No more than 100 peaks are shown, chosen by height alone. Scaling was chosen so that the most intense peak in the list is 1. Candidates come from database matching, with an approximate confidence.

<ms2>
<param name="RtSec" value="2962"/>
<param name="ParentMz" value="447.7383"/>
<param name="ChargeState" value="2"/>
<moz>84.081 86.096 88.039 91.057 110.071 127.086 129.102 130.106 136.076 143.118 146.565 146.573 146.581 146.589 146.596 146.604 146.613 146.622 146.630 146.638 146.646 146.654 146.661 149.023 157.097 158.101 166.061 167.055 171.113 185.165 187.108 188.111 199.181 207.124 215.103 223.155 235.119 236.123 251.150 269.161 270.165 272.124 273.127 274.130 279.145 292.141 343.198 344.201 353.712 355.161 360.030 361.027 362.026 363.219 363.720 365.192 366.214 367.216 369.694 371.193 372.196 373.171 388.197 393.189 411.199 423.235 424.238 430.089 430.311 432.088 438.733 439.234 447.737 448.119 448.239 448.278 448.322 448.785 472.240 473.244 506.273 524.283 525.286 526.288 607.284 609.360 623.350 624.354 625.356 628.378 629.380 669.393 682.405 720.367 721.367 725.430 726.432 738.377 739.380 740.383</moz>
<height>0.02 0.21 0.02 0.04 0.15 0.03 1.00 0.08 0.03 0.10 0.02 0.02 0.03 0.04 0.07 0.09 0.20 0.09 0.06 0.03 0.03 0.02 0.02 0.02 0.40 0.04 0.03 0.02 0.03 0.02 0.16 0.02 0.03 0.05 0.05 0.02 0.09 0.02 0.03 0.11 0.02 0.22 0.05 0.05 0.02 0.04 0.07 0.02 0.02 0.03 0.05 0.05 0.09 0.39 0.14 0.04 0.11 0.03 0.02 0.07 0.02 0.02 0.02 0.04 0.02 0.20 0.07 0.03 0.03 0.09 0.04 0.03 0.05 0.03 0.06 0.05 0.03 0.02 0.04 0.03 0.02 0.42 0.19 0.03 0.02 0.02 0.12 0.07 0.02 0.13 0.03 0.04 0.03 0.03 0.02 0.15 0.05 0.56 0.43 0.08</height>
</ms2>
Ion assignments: 269.161 y2 +HL, 366.214 y3 +P, 423.235 y4 +G, 524.283 y5 +T, 623.350 y6 +V, 738.377 y7 +D, 369.694 y7 2+, 157.097 b2 +GV, 272.124 b3 +D, 371.193 b4 +V, 472.240 b5 +T, 251.150 y2-H2O, 506.273 y5-H2O, 720.367 y7-H2O, 129.102 a2, 343.198 a4, 438.733 precursor-H2O 2+, 447.737 precursor 2+, 187.108 internal-VD-CO, 207.124 internal-PH-CO, 215.103 internal-VD, 235.119 internal-PH, 292.141 internal-GPH, 373.171 internal-DVTG, 393.189 internal-TGPH, 86.096 Imm-L/I, 88.039 Imm-D, 110.071 Imm-H, 130.106 a2 13C, 158.101 b2 13C, 188.111 internal-VD-CO 13C, 236.123 internal-PH 13C, 270.165 y2 13C, 273.127 b3 13C, 344.201 a4 13C, 367.216 y3 13C, 372.196 b4 13C, 424.238 y4 13C, 439.234 precursor-H2O 2+ 13C, 448.239 precursor 2+ 13C, 473.244 b5 13C, 525.286 y5 13C, 526.288 y5 13C2, 624.354 y6 13C, 625.356 y6 13C2, 721.367 y7-H2O 13C, 739.380 y7 13C, 740.383 y7 13C2
Best hit: GVDVTGPHL
Est. probability: 0.99
Modifications: none
Formula: C39H63N11O13
Theoretical neutral mass: 893.4607 Da
Mass error: +1.5 ppm
Backbone bonds with an ion: 6 of 8
Species: Homo sapiens
Stretches of unproven order: G1-V2, H8-L9

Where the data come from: The biological material was derived from Homo sapiens. No protease was added before measurement. For these measurements the instrument was Orbitrap Fusion and fragmentation was done by HCD.